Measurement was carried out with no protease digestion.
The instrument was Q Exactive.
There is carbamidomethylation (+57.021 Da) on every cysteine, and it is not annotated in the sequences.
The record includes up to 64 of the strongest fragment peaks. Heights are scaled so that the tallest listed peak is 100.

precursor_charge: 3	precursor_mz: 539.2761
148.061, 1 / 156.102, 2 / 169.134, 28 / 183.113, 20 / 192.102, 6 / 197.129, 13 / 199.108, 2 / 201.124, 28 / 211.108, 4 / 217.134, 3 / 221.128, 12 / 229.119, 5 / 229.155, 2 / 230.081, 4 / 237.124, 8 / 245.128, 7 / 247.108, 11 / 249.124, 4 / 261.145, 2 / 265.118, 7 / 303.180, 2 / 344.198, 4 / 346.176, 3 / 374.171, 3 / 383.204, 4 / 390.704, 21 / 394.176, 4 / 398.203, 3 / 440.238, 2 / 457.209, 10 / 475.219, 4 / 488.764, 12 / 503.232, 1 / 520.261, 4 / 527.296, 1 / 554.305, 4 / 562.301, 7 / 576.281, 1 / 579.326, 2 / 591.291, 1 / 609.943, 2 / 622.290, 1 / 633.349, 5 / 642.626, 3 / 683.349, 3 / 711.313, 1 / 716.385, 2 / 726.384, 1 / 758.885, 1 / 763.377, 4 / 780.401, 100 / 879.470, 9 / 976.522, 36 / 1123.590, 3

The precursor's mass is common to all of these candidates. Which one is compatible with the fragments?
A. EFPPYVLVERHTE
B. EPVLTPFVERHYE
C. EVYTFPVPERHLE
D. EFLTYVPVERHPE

Answer: C (EVYTFPVPERHLE). Matched ions (b and y): 2 for A, 1 for B, 14 for C and 1 for D.

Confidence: 99%
Interpreted peaks:
mz,ion
148.061,y1+
169.134,PV-CO internal
197.129,PV internal
201.124,a2+
211.108,b2-H2O+
217.134,FP-CO internal
221.128,TF-CO internal
229.119,b2+
237.124,YT-CO internal
245.128,FP internal
247.108,YT-H2O internal
249.124,TF internal
261.145,y2+
265.118,YT internal
344.198,FPV internal
346.176,TFP internal
374.171,b3-H2O+
383.204,PER internal
390.704,y6++
398.203,y3+
440.238,y7++
475.219,b4-H2O+
488.764,y8++
520.261,PERH internal
554.305,y4+
562.301,y9++
579.326,PVPER internal
622.290,b5-H2O+
633.349,PERHL internal
683.349,y5+
716.385,PVPERH internal
763.377,y6-NH3+
780.401,y6+
879.470,y7+
976.522,y8+
1123.590,y9+